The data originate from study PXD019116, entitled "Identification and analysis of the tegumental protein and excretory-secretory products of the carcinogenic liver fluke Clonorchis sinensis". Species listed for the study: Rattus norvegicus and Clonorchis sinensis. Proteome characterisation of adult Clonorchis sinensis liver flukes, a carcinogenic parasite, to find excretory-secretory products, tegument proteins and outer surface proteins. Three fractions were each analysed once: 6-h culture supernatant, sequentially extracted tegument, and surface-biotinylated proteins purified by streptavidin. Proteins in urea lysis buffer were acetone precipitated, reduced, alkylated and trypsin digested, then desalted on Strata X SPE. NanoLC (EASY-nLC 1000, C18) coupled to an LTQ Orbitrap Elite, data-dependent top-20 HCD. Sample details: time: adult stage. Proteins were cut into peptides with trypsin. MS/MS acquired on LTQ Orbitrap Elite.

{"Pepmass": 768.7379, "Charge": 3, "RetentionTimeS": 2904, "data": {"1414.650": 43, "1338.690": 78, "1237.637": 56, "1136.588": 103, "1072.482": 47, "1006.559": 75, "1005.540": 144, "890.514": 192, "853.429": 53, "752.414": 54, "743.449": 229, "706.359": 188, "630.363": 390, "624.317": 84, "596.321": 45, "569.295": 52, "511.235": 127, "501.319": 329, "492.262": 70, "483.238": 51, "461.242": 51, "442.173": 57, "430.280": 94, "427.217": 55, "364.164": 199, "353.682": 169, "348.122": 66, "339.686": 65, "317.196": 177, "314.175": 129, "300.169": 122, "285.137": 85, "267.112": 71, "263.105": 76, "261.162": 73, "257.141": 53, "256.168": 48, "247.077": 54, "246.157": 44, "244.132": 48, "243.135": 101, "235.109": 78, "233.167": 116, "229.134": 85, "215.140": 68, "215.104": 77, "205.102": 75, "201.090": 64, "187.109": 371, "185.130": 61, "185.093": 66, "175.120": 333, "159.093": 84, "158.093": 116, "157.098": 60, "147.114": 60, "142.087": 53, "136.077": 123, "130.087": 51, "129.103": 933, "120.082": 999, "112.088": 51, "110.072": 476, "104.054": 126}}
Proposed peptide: DVKPEHFLTTMDFLEAIAAR 99%
Mods: none
Molecular formula: C104H162N26O31S
Calculated monoisotopic mass: 2303.1620 Da
Error: +13.0 ppm
Bonds covered: 16 of 19
Order not fixed by the main ion series: D1-V2, K3-E5
Interpreted peaks: 120.082 imm. F; 110.072 imm. H; 630.363 y6; 187.109 a2; 175.120 y1; 501.319 y5; 743.449 y7; 364.164 int. PEH; 890.514 y8; 706.359 b6; 317.196 y3; 353.682 b6²⁺; 1005.540 y9; 314.175 int. LEA; 511.235 int. PEHF; 104.054 imm. M; 300.169 y3-NH3; 158.093 y1-NH3; 233.167 int. FL-CO; 1136.588 y10; 243.135 int. LE; 430.280 y4; 229.134 y2-NH3; 285.137 int. HF; 624.317 int. PEHFL; 235.109 int. DF-CO; 1338.690 y12; 215.104 b2; 263.105 int. DF; 261.162 int. FL; 267.112 int. EH; 492.262 int. KPEH; 215.140 int. LT; 348.122 int. TMD; 201.090 int. EA; 185.130 int. AI; 1237.637 y11; 427.217 b7²⁺; 247.077 int. MD; 257.141 int. HF-CO; 853.429 b7; 569.295 b5; 112.088 imm. R-NH3; 461.242 int. FLEA; 256.168 int. AIA; 246.157 y2